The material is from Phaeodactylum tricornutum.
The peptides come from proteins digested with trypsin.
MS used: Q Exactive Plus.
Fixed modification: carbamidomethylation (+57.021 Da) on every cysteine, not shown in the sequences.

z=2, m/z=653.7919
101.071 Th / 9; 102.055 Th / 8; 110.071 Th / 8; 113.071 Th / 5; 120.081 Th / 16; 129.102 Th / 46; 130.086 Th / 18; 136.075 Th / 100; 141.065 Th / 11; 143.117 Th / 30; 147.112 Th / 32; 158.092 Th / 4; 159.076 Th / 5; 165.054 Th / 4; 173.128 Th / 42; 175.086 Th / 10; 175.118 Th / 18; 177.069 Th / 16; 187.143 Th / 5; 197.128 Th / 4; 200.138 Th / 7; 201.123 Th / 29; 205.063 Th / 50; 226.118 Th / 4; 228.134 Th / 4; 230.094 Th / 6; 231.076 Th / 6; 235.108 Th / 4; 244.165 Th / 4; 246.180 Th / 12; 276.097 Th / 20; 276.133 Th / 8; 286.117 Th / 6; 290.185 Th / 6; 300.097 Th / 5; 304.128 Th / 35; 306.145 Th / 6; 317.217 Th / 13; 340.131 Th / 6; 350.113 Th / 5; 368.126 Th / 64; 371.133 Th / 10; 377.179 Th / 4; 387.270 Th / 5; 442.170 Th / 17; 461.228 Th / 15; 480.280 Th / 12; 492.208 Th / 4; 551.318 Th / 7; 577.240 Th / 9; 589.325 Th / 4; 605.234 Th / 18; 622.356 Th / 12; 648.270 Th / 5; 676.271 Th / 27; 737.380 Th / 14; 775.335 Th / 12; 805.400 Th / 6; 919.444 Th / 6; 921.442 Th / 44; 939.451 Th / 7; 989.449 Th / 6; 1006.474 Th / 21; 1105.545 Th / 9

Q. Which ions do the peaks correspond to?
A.
  147.112 y1 +K
  246.180 y2 +V
  317.217 y3 +A
  480.280 y4 +Y
  551.318 y5 +A
  622.356 y6 +A
  737.380 y7 +D
  939.451 y8 +W(ox)
  205.063 b2 +M(ox)G
  368.126 b3 +Y
  129.102 y1-H2O
  130.086 y1-NH3
  921.442 y8-H2O
  461.228 y8-H2O²⁺
  141.065 b2-CH4SO
  304.128 b3-CH4SO
  350.113 b3-H2O
  177.069 a2
  340.131 a3
  235.108 int. AY
  306.145 int. AAY
  377.179 int. AAYA
  136.075 Y immonium

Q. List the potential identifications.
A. M(ox)GYW(ox)DAAYAVK (good)

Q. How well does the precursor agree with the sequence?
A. That is an error of -0.6 ppm, since the calculated m/z is 653.7923.

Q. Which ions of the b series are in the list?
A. b2 and b3.